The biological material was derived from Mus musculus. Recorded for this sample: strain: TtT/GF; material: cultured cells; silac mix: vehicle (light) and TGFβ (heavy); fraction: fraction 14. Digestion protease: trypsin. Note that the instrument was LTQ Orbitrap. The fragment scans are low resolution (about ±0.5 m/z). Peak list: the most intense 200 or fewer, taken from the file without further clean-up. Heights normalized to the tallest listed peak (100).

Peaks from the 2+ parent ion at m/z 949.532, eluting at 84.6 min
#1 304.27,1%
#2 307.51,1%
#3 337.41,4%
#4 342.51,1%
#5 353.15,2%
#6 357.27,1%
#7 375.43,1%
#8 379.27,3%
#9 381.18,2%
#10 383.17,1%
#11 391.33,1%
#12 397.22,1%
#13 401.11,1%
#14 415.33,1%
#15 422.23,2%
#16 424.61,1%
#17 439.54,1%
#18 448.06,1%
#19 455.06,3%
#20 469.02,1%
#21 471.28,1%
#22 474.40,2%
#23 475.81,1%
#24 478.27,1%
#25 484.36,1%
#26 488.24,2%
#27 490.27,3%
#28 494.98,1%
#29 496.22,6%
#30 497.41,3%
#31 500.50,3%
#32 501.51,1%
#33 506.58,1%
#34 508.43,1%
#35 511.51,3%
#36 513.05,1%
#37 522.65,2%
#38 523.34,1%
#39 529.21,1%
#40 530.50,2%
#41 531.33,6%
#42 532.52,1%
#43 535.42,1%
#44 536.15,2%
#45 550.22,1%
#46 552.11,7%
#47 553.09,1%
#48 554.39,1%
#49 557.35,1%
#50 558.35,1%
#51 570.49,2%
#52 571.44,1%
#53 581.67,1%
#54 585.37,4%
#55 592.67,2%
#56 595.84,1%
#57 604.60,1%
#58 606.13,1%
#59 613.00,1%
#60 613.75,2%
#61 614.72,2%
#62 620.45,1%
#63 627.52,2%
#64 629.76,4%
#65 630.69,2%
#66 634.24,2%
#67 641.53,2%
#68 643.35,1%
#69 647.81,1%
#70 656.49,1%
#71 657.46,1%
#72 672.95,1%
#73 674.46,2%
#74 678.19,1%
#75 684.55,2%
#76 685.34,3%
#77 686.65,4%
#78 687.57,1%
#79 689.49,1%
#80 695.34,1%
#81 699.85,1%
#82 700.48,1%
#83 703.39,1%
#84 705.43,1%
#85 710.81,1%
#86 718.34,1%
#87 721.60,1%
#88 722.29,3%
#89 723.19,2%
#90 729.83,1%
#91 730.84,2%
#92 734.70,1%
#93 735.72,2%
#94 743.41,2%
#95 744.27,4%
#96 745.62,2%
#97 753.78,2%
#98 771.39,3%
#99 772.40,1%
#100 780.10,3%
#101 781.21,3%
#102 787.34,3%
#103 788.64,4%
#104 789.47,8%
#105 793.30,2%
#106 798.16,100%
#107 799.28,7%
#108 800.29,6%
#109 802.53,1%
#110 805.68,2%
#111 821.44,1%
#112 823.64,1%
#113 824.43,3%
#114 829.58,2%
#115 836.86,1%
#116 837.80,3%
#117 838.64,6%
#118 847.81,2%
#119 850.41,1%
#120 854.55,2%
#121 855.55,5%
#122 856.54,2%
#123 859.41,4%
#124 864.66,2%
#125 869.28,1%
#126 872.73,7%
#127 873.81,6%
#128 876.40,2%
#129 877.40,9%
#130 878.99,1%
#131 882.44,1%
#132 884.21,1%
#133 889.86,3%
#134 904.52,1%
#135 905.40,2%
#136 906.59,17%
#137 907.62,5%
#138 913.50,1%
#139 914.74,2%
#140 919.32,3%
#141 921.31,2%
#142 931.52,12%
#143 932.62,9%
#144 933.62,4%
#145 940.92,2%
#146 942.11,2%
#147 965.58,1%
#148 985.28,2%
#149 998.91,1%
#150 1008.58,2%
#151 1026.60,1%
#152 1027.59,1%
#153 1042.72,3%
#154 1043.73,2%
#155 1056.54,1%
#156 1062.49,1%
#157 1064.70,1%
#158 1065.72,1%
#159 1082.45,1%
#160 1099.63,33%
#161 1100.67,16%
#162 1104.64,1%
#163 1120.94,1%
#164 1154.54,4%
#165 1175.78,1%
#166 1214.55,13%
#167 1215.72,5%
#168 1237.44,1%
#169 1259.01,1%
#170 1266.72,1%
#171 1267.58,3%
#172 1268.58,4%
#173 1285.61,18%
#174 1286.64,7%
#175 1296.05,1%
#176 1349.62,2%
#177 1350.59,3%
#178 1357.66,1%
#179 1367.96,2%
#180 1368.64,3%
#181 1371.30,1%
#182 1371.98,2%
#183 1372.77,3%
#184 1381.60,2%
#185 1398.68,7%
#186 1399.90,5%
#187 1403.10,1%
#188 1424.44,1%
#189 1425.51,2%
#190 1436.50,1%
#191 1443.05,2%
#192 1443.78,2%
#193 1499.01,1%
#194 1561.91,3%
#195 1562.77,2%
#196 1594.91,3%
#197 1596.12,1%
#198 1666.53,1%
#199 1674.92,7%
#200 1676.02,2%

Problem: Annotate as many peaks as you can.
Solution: 798.16 -> y16++, 1099.63 -> y11, 1285.61 -> y13, 1100.67 -> y11 isotope, 1214.55 -> y12, 1674.92 -> b17, 1398.68 -> y14, 1286.64 -> y13 isotope, 531.33 -> y5, 1215.72 -> y12 isotope, 1154.54 -> b12, 585.37 -> a6, 337.41 -> y3, 744.27 -> y7, 1561.91 -> b16, 1267.58 -> y13-H2O, 771.39 -> a8, 1350.59 -> b14-NH3, 1594.91 -> y16, 854.55 -> y8-H2O, 1008.58 -> b11-H2O, 1562.77 -> b16 isotope, 532.52 -> y5 isotope

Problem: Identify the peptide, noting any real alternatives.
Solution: FGVPVIADGGIQNVGHIAK[Label:13C(6)] (0.99)